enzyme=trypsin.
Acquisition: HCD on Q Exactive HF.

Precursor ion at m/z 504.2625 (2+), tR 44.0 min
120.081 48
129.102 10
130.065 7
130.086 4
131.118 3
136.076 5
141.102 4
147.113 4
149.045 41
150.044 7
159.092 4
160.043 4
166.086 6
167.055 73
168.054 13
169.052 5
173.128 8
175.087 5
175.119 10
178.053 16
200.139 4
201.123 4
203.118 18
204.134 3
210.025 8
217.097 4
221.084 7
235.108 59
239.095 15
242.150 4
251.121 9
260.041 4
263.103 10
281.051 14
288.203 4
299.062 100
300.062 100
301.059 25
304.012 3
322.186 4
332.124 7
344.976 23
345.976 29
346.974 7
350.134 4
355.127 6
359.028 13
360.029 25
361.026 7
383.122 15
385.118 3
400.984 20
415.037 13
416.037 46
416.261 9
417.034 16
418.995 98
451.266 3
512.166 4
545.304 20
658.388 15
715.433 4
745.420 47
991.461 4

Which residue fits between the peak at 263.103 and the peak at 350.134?
With a residue mass of 87.032, serine (S) matches the gap of 87.031.

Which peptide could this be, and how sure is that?
DFSLEQLR - high

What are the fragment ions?
235.108: a2
120.081: F immonium
745.420: y6
545.304: y4
658.388: y5
263.103: b2
175.119: y1
416.261: y3
332.124: b3-H2O
350.134: b3
288.203: y2

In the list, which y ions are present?
y1, y2, y3, y4, y5 and y6.

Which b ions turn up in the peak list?
b2 and b3.

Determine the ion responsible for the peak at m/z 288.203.
Assignment for m/z 288.203: y2, i.e. the last 2 residues (LR), charge 1+.

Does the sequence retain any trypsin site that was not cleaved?
Zero.